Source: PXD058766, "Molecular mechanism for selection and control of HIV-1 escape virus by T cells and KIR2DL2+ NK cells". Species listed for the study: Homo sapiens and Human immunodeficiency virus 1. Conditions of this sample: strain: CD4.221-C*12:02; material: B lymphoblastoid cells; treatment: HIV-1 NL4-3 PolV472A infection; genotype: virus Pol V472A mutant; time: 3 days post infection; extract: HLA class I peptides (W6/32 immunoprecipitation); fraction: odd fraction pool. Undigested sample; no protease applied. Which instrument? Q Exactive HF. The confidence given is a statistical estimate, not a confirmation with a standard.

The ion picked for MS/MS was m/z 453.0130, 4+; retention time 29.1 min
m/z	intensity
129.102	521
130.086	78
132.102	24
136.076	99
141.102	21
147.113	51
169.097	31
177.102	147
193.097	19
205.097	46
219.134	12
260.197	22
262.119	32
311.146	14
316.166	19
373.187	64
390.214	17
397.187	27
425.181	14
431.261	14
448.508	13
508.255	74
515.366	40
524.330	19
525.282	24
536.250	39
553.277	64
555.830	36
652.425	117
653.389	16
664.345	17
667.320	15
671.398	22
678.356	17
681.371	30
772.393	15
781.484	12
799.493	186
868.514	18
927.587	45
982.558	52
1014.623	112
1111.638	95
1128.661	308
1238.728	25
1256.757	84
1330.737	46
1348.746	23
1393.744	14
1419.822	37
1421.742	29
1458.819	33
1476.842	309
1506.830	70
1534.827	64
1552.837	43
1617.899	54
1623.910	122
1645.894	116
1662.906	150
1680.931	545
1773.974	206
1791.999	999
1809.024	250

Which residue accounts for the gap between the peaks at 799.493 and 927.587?
The distance between the peaks is 128.094, which fits the residue mass of lysine (K), 128.095.

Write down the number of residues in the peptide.
15 residues.

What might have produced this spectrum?
KGFGYKNSKFHRVIK
Reliability: very strong, 99%

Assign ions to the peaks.
129.102: y1-18, 130.086: y1-17, 136.076: imm. Y, 147.113: y1, 169.097: b2-17, 177.102: int(GF-28), 205.097: int(GF), 260.197: y2, 262.119: int(GFG), 316.166: b3-17, 373.187: b4-17, 390.214: b4, 425.181: int(GFGY), 448.508: precursor-18^4, 515.366: y4, 525.282: a5, 536.250: b5-17, 553.277: b5, 555.830: y9-18^2, 652.425: y5, 664.345: b6-17, 681.371: b6, 799.493: y6, 927.587: y7, 1014.623: y8, 1111.638: y9-17, 1128.661: y9, 1256.757: y10, 1419.822: y11, 1458.819: y12-18, 1476.842: y12, 1623.910: y13, 1645.894: b14-17, 1680.931: y14, 1809.024: precursor

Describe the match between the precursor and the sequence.
The theoretical m/z is 453.0125, which gives an error of +1.1 ppm.